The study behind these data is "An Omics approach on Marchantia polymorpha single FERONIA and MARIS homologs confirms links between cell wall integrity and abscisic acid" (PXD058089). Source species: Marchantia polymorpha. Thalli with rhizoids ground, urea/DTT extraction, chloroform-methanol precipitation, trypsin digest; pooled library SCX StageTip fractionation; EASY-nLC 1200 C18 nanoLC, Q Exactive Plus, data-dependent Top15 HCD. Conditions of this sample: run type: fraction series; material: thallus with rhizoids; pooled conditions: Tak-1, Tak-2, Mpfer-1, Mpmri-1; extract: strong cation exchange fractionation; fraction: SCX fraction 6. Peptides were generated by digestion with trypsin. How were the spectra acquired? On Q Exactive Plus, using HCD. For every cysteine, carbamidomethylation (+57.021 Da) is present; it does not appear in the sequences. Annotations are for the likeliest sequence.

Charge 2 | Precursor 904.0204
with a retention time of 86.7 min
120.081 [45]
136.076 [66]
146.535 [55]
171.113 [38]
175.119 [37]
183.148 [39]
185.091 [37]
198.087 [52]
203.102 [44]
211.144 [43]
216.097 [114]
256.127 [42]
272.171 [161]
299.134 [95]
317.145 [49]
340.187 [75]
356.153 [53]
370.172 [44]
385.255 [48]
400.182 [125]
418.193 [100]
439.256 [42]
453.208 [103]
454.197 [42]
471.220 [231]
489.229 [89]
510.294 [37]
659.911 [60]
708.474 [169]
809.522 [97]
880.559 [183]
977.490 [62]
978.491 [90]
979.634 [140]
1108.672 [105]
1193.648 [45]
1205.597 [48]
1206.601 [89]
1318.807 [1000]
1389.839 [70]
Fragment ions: 175.119 y1 +R; 272.171 y2 +P; 385.255 y3 +I; 708.474 y6 +PIL; 809.522 y7 +T; 880.559 y8 +A; 979.634 y9 +V; 1108.672 y10 +E; 1318.807 y12 +PL; 659.911 y12(2+); 1389.839 y13 +A; 203.102 b2 +TT; 317.145 b3 +N; 418.193 b4 +T; 489.229 b5 +A; 185.091 b2-H2O; 299.134 b3-H2O; 400.182 b4-H2O; 471.220 b5-H2O; 171.113 VA internal; 183.148 PL-CO internal; 198.087 TN-H2O internal; 211.144 PL internal; 216.097 TN internal; 340.187 PLE internal; 439.256 PLEV internal; 510.294 PLEVA internal
Sequence: TTNTAPLEVATPILIPR - very strong
PTMs: none
Chemical formula: C81H139N21O25
Monoisotopic mass: 1806.0251 Da
Precursor error: +0.6 ppm
Backbone bonds with an ion: 12 of 16
Taxon: Marchantia polymorpha
Measured neutral mass: 1806.026 Da